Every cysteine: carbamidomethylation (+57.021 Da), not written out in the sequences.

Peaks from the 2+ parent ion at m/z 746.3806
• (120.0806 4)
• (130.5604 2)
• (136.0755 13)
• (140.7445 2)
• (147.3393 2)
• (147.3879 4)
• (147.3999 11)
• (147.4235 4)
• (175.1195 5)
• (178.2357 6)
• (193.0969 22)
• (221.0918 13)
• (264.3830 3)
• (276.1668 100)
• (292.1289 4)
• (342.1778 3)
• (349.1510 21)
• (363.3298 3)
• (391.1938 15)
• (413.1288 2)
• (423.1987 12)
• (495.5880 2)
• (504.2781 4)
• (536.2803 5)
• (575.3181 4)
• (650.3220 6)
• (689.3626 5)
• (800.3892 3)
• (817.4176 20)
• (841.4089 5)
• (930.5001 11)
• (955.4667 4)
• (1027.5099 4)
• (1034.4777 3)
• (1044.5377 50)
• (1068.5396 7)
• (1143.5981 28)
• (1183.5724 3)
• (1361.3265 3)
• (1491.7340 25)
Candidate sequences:
1) GYQVNLQNALN[+0.9840]TR (confidence 0.99)
Mods: deamidation on N11 | Formula: C63H102N20O22 | Mass error: -0.7 ppm | Matched intensity: 67% | Observed mass: 1490.747 Da
Fragment assignments:
mz,ion
175.1195,y1
276.1668,y2
391.1938,y3
504.2781,y4
575.3181,y5
689.3626,y6
817.4176,y7
930.5001,y8
1044.5377,y9
221.0918,b2
349.1510,b3
800.3892,y7-17
1027.5099,y9-17
193.0969,a2
292.1289,YQ internal
342.1778,QVN internal
136.0755,imm Y

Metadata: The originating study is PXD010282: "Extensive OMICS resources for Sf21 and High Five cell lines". The study's record names Spodoptera frugiperda and Trichoplusia ni. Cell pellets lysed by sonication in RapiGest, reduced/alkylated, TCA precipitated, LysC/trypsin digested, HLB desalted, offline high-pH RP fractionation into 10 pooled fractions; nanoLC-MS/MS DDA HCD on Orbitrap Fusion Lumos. Recorded for this sample: strain: High Five; material: cells; extract: tryptic peptides, high pH reversed-phase prefractionated; method: MaxQuant Andromeda peak list, HCD FTMS. The protein sample was treated with trypsin for digestion. Peaks come from MaxQuant's processed lists, in which most multiply charged fragments are given as 1+.